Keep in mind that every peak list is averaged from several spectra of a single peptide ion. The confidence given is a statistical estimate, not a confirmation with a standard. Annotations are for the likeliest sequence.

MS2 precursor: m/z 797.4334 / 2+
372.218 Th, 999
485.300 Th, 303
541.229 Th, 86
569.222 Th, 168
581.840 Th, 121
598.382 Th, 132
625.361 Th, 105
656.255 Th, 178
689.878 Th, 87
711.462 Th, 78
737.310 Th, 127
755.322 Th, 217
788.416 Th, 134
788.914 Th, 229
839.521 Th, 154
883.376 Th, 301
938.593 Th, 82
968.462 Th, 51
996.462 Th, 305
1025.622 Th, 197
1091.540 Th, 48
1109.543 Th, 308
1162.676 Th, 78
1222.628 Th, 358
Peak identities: y3 +PQK 372.218; y4 +L 485.300; y5 +I 598.382; y6 +I 711.462; y7 +Q 839.521; y8 +V 938.593; y9 +S 1025.622; y10 +H 1162.676; y10 2+ 581.840; y11 2+ +S 625.361; y12 2+ +E 689.878; b5 569.222; b6 +S 656.255; b7 +V 755.322; b8 +Q 883.376; b9 +I 996.462; b10 +I 1109.543; b11 +L 1222.628; b7-H2O 737.310; b10-H2O 1091.540; a5 541.229; a9 968.462; prec-H2O 2+ 788.416; prec-NH3 2+ 788.914
Candidate peptides: {"TNESHSVQIILPQK": 0.99}
Calculated monoisotopic mass: 1592.8522 Da; Backbone bonds with an ion: 10 of 13; Stretches of unproven order: T1-N2, P12-K14

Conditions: In terms of species, the sample is from Zea mays. Method used for fragmentation: CID.